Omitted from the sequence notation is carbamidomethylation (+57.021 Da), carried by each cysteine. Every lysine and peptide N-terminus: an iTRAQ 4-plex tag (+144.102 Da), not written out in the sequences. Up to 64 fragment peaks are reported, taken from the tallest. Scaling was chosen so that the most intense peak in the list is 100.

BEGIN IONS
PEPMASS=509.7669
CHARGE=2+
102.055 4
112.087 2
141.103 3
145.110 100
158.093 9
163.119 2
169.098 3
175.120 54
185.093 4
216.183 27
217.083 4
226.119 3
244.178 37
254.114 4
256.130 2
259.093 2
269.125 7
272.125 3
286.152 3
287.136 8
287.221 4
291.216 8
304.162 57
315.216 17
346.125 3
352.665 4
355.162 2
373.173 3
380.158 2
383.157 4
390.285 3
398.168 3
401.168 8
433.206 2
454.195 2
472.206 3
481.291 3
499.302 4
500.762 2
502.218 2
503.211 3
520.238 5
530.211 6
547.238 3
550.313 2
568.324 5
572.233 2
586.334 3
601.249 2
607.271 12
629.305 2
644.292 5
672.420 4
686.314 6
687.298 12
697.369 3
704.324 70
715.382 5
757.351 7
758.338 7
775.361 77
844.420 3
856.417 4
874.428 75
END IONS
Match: VAPSSEER, probability 99%
Elemental formula: C39[13C]3H71N12[15N]O16; Mass error: -2.0 ppm; Share of listed intensity explained: 81%; Neutral mass: 1017.519 Da
Peak assignments:
145.110: tag ion
775.361: y7
704.324: y6
304.162: y2
175.120: y1
244.178: b1
216.183: a1
315.216: b2
687.298: y6-NH3
607.271: y5
158.093: y1-NH3
401.168: int(PSSE)
287.136: y2-NH3
758.338: y7-NH3
757.351: y7-H2O
530.211: int(PSSEE)
686.314: y6-H2O
520.238: y4
568.324: b5-H2O
715.382: b6
254.114: int(PSS-H2O)
185.093: int(PS)
287.221: a2
499.302: b4
217.083: int(SE)
352.665: y6^2
102.055: E immonium
503.211: y4-NH3
272.125: int(PSS)
141.103: int(AP-CO)
586.334: b5
697.369: b6-H2O
346.125: int(SEE)
844.420: b7
286.152: y2-H2O
169.098: int(AP)
481.291: b4-H2O
433.206: y3
112.087: R-NH3 immonium
256.130: int(APS)
259.093: int(EE)
500.762: prec-H2O^2

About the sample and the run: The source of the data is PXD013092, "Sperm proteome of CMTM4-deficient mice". The sample was prepared from Mus musculus. Proteins were digested with trypsin. The instrument in this experiment was Q Exactive.